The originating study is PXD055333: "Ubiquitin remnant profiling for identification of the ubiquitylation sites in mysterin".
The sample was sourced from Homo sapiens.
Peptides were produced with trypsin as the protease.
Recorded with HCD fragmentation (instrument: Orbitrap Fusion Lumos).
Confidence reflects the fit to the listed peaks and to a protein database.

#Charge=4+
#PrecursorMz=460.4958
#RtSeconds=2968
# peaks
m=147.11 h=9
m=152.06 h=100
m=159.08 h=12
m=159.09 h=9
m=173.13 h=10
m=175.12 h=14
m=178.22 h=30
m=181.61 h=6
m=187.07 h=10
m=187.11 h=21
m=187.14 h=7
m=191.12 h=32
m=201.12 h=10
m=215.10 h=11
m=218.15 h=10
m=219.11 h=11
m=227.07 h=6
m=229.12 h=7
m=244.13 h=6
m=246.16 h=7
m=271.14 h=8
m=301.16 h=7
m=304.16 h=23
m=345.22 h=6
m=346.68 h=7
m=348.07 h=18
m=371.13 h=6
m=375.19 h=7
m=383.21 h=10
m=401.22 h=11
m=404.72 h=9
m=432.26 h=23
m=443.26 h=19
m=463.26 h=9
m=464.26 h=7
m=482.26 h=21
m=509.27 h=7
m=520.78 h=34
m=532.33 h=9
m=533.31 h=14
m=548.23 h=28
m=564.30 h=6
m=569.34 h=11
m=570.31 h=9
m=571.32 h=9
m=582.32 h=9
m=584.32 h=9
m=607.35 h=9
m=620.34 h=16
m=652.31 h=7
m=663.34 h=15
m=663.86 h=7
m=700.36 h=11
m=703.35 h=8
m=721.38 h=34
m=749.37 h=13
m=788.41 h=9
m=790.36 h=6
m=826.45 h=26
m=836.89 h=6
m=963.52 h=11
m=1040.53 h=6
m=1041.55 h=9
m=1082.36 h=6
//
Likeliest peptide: ASK(gg)IGEVDVEQHTLAK
Confidence in the match: 0.99
Molecular formula: C78H131N23O28
Calculated monoisotopic mass: 1837.9534 Da
Mass error: +0.4 ppm
Share of listed intensity explained: 25%
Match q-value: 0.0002
Protein match: G2/mitotic-specific cyclin-B1 (CCNB1, P14635)
Organism: Homo sapiens
Neutral mass: 1837.954 Da
Fragment annotation: 147.11: y(1), 159.08: b(2), 201.12: y(2)-17, 218.15: y(2), 383.21: b(3)-18, 401.22: b(3), 404.72: y(7)-18(2+), 443.26: int SK(gg)I, 463.26: y(8)(2+), 520.78: y(9)(2+), 569.34: y(5), 570.31: y(10)(2+), 571.32: b(5), 663.34: y(12)(2+), 700.36: b(6), 826.45: y(7), 1040.53: y(9)